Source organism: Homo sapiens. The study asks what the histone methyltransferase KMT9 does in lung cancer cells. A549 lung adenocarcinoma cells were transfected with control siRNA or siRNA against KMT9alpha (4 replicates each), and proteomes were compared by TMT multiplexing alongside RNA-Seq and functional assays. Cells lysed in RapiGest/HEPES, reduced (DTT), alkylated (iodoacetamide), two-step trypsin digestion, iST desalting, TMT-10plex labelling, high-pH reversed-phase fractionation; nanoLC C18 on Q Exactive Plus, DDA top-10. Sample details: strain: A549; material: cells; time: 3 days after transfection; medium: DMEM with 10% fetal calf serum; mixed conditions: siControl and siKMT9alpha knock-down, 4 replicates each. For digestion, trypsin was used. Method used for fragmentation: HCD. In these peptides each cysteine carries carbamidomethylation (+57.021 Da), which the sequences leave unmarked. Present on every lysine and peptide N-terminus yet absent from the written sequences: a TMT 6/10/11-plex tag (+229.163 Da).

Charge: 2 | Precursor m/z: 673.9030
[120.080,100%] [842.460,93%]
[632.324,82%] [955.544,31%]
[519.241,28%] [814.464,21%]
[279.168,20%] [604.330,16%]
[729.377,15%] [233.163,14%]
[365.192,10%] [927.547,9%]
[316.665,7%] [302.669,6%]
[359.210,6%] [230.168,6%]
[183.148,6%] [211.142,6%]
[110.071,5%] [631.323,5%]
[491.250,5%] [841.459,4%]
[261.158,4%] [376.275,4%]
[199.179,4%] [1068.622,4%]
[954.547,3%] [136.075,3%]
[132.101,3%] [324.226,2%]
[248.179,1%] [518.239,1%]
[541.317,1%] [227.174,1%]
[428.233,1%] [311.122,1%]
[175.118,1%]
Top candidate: ECLPLIIFL - firm, 99%
Modifications: only the fixed ones
Molecular formula: C62[13C]4H108N11[15N]O15S
Theoretical neutral mass: 1345.7882 Da
Mass error: +2.4 ppm
Intensity explained: 87%
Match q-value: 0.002
Neutral mass: 1345.791 Da
Peptide ends: one end was not made by the enzyme
Explained peaks:
m/z 120.080: imm F
m/z 132.101: y_1
m/z 183.148: int. LP-CO
m/z 199.179: int. LI-CO
m/z 211.142: int. LP
m/z 227.174: int. LI
m/z 230.168: intact tag
m/z 261.158: y_2-H2O
m/z 279.168: y_2
m/z 324.226: int. LPL
m/z 359.210: b_1
m/z 491.250: a_2
m/z 519.241: b_2
m/z 604.330: a_3
m/z 632.324: b_3
m/z 729.377: b_4
m/z 814.464: a_5
m/z 842.460: b_5
m/z 927.547: a_6
m/z 955.544: b_6
m/z 1068.622: b_7